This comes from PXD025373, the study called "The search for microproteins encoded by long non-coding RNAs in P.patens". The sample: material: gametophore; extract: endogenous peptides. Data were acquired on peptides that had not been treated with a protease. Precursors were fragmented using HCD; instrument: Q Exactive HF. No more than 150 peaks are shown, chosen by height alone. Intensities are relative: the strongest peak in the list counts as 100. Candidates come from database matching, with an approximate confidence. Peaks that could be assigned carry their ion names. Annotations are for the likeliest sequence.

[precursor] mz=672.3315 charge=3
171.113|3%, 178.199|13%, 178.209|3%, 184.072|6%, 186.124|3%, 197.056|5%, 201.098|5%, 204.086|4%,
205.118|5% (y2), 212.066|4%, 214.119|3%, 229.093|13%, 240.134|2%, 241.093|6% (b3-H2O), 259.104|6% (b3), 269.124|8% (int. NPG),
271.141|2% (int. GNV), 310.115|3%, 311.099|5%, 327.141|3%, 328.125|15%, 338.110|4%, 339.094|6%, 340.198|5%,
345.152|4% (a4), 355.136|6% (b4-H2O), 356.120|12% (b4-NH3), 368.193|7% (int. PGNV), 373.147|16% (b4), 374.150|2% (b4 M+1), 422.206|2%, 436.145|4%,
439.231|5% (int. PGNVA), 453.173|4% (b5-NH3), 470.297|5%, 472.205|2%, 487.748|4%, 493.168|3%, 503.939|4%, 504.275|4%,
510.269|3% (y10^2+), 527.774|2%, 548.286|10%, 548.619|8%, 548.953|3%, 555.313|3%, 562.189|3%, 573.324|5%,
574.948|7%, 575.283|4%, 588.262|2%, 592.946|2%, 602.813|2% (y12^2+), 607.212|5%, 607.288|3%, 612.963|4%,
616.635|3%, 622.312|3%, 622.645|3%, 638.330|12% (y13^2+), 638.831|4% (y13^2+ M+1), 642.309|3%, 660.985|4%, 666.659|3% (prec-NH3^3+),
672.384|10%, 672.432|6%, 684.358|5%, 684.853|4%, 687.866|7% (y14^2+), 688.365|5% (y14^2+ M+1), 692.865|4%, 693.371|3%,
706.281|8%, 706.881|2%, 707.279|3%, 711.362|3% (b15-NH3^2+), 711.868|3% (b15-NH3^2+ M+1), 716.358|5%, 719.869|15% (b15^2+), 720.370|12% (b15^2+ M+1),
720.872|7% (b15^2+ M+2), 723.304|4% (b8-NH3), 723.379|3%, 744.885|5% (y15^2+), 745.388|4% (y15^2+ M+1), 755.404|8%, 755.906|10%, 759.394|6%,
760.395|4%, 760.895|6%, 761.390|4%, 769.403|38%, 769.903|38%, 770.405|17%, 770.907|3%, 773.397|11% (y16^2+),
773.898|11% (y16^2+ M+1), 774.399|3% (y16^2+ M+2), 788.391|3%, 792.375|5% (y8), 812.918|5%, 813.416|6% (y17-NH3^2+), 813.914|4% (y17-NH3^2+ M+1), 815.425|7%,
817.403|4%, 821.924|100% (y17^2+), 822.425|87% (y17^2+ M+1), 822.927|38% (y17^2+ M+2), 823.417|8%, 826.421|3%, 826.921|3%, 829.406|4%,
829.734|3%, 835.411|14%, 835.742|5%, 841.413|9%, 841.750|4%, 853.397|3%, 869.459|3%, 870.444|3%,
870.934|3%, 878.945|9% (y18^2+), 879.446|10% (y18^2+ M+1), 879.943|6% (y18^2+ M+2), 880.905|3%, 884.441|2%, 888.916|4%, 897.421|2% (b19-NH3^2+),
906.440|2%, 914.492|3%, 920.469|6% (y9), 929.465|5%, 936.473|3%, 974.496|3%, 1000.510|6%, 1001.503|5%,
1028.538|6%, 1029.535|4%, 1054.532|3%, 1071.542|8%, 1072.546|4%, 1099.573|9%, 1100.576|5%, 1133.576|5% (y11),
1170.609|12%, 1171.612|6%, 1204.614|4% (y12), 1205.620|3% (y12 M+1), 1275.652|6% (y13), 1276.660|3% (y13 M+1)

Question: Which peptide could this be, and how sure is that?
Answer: GSNNPGNVAANVKSKADDAVS
Match confidence: almost certain

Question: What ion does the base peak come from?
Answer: m/z 821.924: y17^2+, the last 17 residues (PGNVAANVKSKADDAVS), charge 2+.